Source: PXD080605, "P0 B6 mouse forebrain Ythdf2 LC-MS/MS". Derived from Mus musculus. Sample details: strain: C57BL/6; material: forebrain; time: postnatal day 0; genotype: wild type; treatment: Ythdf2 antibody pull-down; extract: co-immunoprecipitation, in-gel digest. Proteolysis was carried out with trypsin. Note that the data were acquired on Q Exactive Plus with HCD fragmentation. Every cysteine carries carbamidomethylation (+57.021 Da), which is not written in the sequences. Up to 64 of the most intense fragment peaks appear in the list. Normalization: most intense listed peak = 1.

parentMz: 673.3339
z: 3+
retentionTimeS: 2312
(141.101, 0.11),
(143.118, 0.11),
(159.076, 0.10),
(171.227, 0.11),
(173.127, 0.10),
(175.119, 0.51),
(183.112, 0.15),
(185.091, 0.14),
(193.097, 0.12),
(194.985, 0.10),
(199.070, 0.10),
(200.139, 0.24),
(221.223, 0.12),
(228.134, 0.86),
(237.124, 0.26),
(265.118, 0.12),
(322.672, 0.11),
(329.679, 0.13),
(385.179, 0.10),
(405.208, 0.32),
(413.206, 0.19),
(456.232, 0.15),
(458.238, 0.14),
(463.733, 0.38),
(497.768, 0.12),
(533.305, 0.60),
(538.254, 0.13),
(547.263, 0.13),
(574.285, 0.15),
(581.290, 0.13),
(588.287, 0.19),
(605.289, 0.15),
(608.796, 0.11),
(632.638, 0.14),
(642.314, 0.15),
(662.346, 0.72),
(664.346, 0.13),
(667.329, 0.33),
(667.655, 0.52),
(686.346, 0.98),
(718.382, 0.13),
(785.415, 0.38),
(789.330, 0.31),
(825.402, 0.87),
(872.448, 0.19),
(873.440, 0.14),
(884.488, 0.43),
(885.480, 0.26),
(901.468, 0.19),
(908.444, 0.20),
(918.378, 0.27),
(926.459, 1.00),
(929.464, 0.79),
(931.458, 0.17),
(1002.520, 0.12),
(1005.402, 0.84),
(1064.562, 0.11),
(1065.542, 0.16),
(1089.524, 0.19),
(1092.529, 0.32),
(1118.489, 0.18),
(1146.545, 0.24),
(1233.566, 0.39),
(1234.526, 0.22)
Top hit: TTRTPEVSGYTYEKTER (near certain, 99%)
Modified residues: none
Theoretical neutral mass: 2016.9752 Da
Precursor mass error: +2.3 ppm
Explained intensity: 59%
Bonds covered: 11 of 16
From protein: Microtubule-associated protein 1B (Map1b, P14873)
Location: 1959-1975
Taxon: Mus musculus
Neutral mass: 2016.980 Da
Residues the ladder does not order: R3-E6, T15-E16
Fragment annotation:
926.46 → y7
686.35 → b6
825.40 → y6
929.46 → b9
662.35 → y5
533.31 → y4
667.66 → precursor-NH3^3
175.12 → y1
1233.57 → y10
463.73 → y7^2
785.42 → b7
667.33 → precursor-H2O^3
405.21 → y3
1092.53 → b10
237.12 → int. YT-CO
1146.55 → y9
908.44 → y15^2
901.47 → a9
872.45 → b8
588.29 → b11-H2O^2
1089.52 → y8
413.21 → y6^2
456.23 → b9-H2O^2
185.09 → b2-H2O
538.25 → b10-NH3^2
265.12 → int. YT
322.67 → y5-H2O^2